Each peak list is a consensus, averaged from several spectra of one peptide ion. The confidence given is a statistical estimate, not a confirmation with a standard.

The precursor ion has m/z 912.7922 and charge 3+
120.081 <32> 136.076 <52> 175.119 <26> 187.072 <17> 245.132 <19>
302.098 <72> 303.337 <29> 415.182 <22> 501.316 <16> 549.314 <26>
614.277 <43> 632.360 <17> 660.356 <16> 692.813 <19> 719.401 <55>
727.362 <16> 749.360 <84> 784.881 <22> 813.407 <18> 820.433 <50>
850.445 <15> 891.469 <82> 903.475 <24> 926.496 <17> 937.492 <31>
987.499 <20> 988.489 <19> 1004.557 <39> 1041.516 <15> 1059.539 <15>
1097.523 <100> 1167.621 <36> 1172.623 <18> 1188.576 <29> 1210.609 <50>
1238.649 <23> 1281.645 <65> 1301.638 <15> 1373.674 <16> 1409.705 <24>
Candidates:
#1 K[+43.0058]NESQLALDGGDNLAYIATSMVNLR - favoured
#2 [+43.0058]-KNESQLALDGGDNLAYIATSMVNLR - outside chance
Same sequence; the site is what is uncertain.
Protein match: Peptide chain release factor RF3 (prfC, P0A7I4)
Position in protein: 488-512
Protein's organism: Escherichia coli
Labelled peaks for the leading candidate: y1 +R (175.119), y4 +VNL (501.316), y5 +M (632.360), y6 +S (719.401), y7 +T (820.433), y8 +A (891.469), y9 +I (1004.557), y10 +Y (1167.621), y11 +A (1238.649), b24²⁺ (1281.645), y19-H2O²⁺ (988.489), imm(Y) (136.076)

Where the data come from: Biological source: Escherichia coli. Peptides were fragmented with HCD.